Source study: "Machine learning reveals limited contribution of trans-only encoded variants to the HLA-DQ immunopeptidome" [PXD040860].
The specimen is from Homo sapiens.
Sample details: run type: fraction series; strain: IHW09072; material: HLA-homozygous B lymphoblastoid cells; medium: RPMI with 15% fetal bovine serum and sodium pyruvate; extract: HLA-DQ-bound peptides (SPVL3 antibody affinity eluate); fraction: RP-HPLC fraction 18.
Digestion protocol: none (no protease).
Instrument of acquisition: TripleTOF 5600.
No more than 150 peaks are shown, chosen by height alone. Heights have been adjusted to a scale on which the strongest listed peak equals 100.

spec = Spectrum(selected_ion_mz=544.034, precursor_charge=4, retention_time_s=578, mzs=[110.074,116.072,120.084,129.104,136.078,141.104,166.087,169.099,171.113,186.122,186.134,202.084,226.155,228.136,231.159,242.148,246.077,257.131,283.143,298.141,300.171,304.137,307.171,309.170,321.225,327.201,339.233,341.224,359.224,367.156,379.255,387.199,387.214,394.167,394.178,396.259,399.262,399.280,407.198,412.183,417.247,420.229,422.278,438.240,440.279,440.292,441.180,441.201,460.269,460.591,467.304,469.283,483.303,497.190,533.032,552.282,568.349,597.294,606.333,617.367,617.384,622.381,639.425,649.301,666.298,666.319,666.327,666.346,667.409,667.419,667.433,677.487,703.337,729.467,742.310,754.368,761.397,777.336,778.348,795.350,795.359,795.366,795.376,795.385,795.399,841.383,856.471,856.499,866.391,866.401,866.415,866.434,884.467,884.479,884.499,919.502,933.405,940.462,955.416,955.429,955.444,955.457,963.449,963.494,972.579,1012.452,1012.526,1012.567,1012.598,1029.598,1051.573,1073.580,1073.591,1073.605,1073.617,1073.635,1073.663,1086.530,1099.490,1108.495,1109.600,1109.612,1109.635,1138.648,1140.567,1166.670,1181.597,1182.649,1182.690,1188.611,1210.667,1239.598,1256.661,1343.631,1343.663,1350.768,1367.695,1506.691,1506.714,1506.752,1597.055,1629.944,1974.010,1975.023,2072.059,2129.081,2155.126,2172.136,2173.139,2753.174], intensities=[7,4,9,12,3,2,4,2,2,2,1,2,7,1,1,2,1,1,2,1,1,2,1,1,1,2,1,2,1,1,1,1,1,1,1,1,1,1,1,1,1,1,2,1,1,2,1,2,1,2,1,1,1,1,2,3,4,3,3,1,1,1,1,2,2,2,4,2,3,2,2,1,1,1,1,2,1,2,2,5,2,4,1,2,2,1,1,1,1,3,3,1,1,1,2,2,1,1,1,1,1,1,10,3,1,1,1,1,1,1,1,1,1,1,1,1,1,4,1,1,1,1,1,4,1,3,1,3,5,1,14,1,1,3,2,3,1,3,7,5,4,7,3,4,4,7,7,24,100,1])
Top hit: TPKIQVYSRHPAENGKSNF (confidence 99%)
Chemical formula: C96H149N29O29; Theoretical neutral mass: 2172.1076 Da; Backbone bonds with an ion: 16 of 18; Species: Homo sapiens; Residues the ladder does not order: G15-K16, S17-N18
What each peak is: 166.09 y1, 367.16 y3, 552.28 y5, 666.32 y6, 795.37 y7, 866.40 y8, 963.45 y9, 1256.66 y11, 1343.63 y12, 1506.71 y13, 1975.02 y17, 2072.06 y18, 327.20 b3, 440.29 b4, 568.35 b5, 667.41 b6, 1073.64 b9, 1210.67 b10, 460.27 b12^3+, 649.30 y6-NH3, 777.34 y7-H2O, 778.35 y7-NH3, 1239.60 y11-NH3, 422.28 b4-H2O, 171.11 a2, 639.43 a6, 1182.69 a10, 2173.14 p, 298.14 internal PAE, 300.17 internal NGK, 341.22 internal IQV, 387.20 internal NGKS, 412.18 internal PAEN, 467.30 internal PKIQ, 597.29 internal PAENGK, 110.07 H immonium, 120.08 F immonium, 136.08 Y immonium